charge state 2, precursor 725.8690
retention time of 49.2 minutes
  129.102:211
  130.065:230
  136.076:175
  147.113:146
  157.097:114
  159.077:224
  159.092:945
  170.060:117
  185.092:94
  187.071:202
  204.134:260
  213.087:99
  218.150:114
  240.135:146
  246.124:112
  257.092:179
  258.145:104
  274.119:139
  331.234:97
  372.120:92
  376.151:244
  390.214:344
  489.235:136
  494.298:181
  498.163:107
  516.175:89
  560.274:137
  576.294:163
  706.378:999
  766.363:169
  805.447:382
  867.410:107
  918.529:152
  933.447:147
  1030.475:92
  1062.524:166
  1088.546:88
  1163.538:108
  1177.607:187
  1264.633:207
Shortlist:
1. WSDGSIVPDYLAK - very likely, 90%
PTMs: none; Elemental formula: C67H99N15O21; Monoisotopic mass: 1449.7140 Da; Share of listed intensity explained: 63%; Bonds covered: 9 of 12; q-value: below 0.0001; Precursor neutral mass: 1449.723 Da; Order not fixed by the main ion series: D3-S5, P8-D9
Fragment ions:
  129.102:211 (y1-H2O)
  130.065:230 (?)
  136.076:175 (immonium Y)
  147.113:146 (y1)
  157.097:114 (?)
  159.077:224 (?)
  159.092:945 (immonium W)
  170.060:117 (?)
  185.092:94 (internal PD-CO)
  187.071:202 (?)
  204.134:260 (?)
  213.087:99 (internal PD)
  218.150:114 (y2)
  240.135:146 (internal GSI-H2O)
  246.124:112 (a2)
  257.092:179 (?)
  258.145:104 (internal GSI)
  274.119:139 (b2)
  331.234:97 (y3)
  372.120:92 (?)
  376.151:244 (internal PDY)
  390.214:344 (?)
  489.235:136 (internal PDYL)
  494.298:181 (y4)
  498.163:107 (?)
  516.175:89 (?)
  560.274:137 (internal PDYLA)
  576.294:163 (?)
  706.378:999 (y6)
  766.363:169 (?)
  805.447:382 (y7)
  867.410:107 (?)
  918.529:152 (y8)
  933.447:147 (?)
  1030.475:92 (?)
  1062.524:166 (?)
  1088.546:88 (?)
  1163.538:108 (?)
  1177.607:187 (y11)
  1264.633:207 (y12)
Another precursor seems to contribute: DATTEDELWWGK (2+, m/z 725.83): 187.071 b2 | 204.134 y2 | 390.214 y3 | 576.294 y4 | 933.447 y7 | 1163.538 y9

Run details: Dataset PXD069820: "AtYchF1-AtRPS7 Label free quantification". The material is from Arabidopsis thaliana. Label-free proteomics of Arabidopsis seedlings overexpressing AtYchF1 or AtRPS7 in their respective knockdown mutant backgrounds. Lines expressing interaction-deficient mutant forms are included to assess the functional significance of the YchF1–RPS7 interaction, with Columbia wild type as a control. Proteolytic enzyme: trypsin. Acquisition details: instrument Orbitrap Fusion Lumos, fragmentation HCD.